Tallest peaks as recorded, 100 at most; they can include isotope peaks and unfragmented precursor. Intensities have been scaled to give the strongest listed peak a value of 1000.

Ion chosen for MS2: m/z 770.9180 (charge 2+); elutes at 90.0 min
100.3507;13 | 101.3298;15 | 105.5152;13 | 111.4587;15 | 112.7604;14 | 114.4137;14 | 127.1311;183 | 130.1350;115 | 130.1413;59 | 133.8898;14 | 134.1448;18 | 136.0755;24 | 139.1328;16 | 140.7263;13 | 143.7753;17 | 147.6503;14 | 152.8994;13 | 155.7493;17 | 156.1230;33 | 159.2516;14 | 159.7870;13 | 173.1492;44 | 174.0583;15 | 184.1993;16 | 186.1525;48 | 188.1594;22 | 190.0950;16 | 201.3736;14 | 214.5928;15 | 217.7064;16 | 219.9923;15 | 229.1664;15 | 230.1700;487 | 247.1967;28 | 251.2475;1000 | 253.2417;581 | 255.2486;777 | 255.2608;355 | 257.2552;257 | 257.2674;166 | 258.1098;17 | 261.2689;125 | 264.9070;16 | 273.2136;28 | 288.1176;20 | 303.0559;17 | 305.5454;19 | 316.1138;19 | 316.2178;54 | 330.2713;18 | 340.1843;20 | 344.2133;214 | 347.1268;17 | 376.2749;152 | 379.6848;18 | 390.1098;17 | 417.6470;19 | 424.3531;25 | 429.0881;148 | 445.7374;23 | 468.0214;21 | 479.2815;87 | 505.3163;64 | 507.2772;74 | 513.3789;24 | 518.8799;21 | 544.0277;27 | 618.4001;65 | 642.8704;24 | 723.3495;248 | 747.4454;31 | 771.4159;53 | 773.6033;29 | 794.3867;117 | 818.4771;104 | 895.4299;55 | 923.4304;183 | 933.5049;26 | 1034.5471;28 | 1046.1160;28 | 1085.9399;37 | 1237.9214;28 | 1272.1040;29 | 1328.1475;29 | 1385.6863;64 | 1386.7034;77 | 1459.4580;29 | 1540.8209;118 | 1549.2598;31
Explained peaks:
376.2749	y1 +K[+229.1629]
505.3163	y2 +E
618.4001	y3 +L
747.4454	y4 +E
818.4771	y5 +A
933.5049	y6 +D
1034.5471	y7 +T
344.2133	b1 +[+229.1629]-N
507.2772	b2 +Y
723.3495	b4 +TD
794.3867	b5 +A
923.4304	b6 +E
316.2178	a1
479.2815	a2
895.4299	a6
1540.8209	p
288.1176	TDA internal
316.1138	DAE internal
136.0755	immonium Y
230.1700	intact tag
127.1311	tag reporter
130.1350	tag reporter
130.1413	tag reporter
Proposed sequence: [+229.1629]-NYTDAELEK[+229.1629], probability 99%
PTMs: a TMT 6/10/11-plex tag on the N-terminus and a TMT 6/10/11-plex tag on K9
Chemical formula: C62[13C]8H111N13[15N]2O23
Monoisotopic mass: 1539.8186 Da
Precursor mass error: +1.8 ppm
Intensity explained: 35%
Cleavages seen: 8 of 8
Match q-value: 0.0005
Neutral mass: 1539.821 Da
Order taken from the database: none

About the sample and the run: Sample origin: Cyprinodon variegatus. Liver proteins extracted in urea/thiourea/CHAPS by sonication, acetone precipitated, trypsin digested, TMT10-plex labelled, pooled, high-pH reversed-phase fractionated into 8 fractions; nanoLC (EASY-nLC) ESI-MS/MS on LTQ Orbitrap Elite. Conditions of this sample: run type: fraction series; material: liver; sex: male; TMT mix: 5 ethinyl estradiol 100 ng/L pools and 5 solvent control (DMSO) pools; time: 7 days exposure. The digesting enzyme was trypsin. Instrument used: LTQ Orbitrap Elite.